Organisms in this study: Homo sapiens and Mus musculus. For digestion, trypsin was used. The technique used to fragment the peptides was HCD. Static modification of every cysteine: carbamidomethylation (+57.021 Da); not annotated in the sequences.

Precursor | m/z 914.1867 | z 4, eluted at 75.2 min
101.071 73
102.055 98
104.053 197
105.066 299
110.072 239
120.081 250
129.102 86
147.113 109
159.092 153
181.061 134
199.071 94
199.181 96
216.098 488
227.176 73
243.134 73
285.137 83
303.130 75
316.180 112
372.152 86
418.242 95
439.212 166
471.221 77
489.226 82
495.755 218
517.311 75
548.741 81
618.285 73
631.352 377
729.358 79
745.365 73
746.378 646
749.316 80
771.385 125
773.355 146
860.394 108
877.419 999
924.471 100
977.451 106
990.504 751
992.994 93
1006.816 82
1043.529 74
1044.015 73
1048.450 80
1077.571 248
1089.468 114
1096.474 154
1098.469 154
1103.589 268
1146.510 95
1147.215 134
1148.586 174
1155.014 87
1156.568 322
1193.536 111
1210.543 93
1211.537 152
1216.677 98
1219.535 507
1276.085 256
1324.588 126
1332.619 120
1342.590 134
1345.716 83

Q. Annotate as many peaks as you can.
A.
y1 +K 147.113
y3 +RD 418.242
y4 +V 517.311
y5 +N 631.352
y5 2+ 316.180
y6 +D 746.378
y7 +M 877.419
y7 2+ 439.212
y8 +L 990.504
y8 2+ 495.755
y9 +L 1103.589
y10 +L 1216.677
y11 +E 1345.716
y15 2+ 924.471
y16 2+ +H 992.994
y17 2+ +T 1043.529
y19 2+ +PE 1156.568
y19 3+ 771.385
y25 3+ 1006.816
b2 +SQ 216.098
b3 +S 303.130
b5 +SV 489.226
b7 +FH 773.355
b9 +GF 977.451
b11 +FS 1211.537
b12 +M 1342.590
b19 2+ 1098.469
b20 2+ +L 1155.014
b21 2+ +E 1219.535
b22 2+ +L 1276.085
b23 2+ +L 1332.619
y1-H2O 129.102
y6-NH3 729.358
y7-NH3 860.394
b2-NH3 199.071
b4-H2O 372.152
b5-H2O 471.221
b6-H2O 618.285
b11-H2O 1193.536
b12-H2O 1324.588
b19-H2O 2+ 1089.468
b20-NH3 2+ 1146.510
a7 745.365
int LL-CO 199.181
int LL 227.176
int LE 243.134
int FH 285.137
Imm-Q 101.071
Imm-E 102.055
Imm-M 104.053
Imm-H 110.072
Imm-F 120.081

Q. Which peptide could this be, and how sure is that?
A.
- SQSSVFHGFFSMPETHCQTLELLLMDNVRDK | 99%

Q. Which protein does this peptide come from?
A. Integrin alpha-3 (Itga3, Q62470, Mus musculus), residues 535 to 565.

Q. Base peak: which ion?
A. The identity of the m/z 877.419 peak is y7: the last 7 residues (MDNVRDK), charge 1+.

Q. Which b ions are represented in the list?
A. b2, b3, b5, b7, b9, b11, b12, b19, b20, b21, b22 and b23.

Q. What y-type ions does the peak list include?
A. y1, y3, y4, y5, y6, y7, y8, y9, y10, y11, y15, y16, y17, y19 and y25.